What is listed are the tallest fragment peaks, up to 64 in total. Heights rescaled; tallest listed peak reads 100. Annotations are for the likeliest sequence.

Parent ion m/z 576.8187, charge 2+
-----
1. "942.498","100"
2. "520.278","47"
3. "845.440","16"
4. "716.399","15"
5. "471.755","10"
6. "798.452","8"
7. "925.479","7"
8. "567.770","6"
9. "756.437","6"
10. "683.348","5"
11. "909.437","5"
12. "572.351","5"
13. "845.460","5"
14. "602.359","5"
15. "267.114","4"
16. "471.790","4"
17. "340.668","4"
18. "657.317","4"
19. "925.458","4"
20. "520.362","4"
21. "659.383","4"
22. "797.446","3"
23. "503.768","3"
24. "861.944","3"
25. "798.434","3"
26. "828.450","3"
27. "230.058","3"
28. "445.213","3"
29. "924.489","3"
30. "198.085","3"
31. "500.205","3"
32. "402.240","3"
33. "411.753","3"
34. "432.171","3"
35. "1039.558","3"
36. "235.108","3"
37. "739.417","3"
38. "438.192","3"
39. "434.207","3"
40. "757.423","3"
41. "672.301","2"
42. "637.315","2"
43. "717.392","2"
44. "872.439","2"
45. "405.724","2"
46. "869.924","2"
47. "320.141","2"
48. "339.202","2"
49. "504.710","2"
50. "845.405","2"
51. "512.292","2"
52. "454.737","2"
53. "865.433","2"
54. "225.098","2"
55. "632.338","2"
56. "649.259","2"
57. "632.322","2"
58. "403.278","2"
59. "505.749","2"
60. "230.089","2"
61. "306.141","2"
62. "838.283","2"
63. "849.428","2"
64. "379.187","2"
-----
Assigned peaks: y3 at 402.240; y8++ at 471.755; y9++ at 520.278; y5 at 602.359; y6 at 716.399; y7 at 845.440; b8 at 865.433; y8-H2O at 924.489; y8-NH3 at 925.479; y8 at 942.498; y9 at 1039.558
Hits:
- LPPENLSNLR - firm, 99%
PTMs: none; Mass error: -6.1 ppm; Share of listed intensity explained: 56%; Cleavages seen: 7 of 9

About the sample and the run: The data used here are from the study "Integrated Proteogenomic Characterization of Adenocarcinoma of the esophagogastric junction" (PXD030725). Origin (species): Homo sapiens. Sample conditions: material: esophagogastric junction tissue. The sample was digested using trypsin. Spectra were acquired on autoflex.